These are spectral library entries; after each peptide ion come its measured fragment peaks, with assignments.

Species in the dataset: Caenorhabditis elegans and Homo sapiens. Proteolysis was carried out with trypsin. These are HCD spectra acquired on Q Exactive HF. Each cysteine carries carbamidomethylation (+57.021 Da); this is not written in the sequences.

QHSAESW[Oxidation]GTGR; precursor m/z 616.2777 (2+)
86.0971 0.16
101.0714 0.06 a1
102.0553 0.04 immonium E
110.0717 0.31 immonium H
112.0871 0.05 immonium R-NH3
114.0551 0.04
117.1030 0.05
129.1025 0.18
130.0860 0.05
131.0818 0.03
147.1129 0.22
158.0926 0.06 y1-NH3
159.0768 0.05
166.0610 0.03
168.0766 0.04
171.1125 0.03
175.1193 0.19 y1
176.0818 0.03
199.1806 0.13
200.1393 0.03
201.1234 0.18
204.0775 0.06
211.1078 0.08
215.1138 0.04 y2-NH3
215.1389 0.04
218.1500 0.10
220.1194 0.36
221.1033 0.42
225.0990 0.06
227.1755 0.14
228.1344 0.48
229.1188 0.08
232.1410 0.09 y2
241.0820 0.06
242.1861 0.04
243.1332 0.07
244.1643 0.06
248.1145 0.36 b2-H2O
249.0978 0.70 b2-NH3
258.1082 0.08
258.1446 0.03
259.0927 0.10
260.1971 0.35
266.1244 0.15 b2
270.1811 0.04
276.1094 0.03
276.1549 0.03
286.1399 0.03
306.1187 0.03
308.1353 0.03
318.1192 0.07
324.1298 0.03
329.1827 0.07
333.1862 0.03 y3
335.1454 0.05 b3-H2O
336.1297 0.24 b3-NH3
340.1493 0.04
341.1591 0.03
347.1911 0.05
356.2178 0.08
357.1767 1.00
361.1618 0.06
371.2330 0.23
372.1765 0.04
372.2228 0.03
389.1570 0.09
389.2395 0.26
390.2096 0.22 y4
399.2275 0.05
402.2349 0.04
407.1658 0.09 b4-NH3
442.2669 0.12
470.2627 0.14
499.2854 0.04
500.2704 0.04
503.2835 0.03
517.3000 0.08
529.2770 0.03
536.2082 0.06 b5-NH3
543.2390 0.08 y10-H2O(2+)
551.7390 0.04
552.2486 0.10 y10(2+)
557.3150 0.07
574.2747 0.08 y5-H2O
581.3269 0.04
589.7568 0.05
592.2836 0.07 y5
598.2570 0.20
598.3492 0.03
605.2325 0.03
606.7642 0.05
607.2708 0.32 p-H2O(2+)
663.3146 0.03
679.3162 0.25 y6
790.3480 0.03 y7-H2O
808.3580 0.16 y7
879.3953 0.23 y8
948.4175 0.11 y9-H2O
965.4195 0.06
966.4290 0.66 y9
Confidence in the match: fairly confident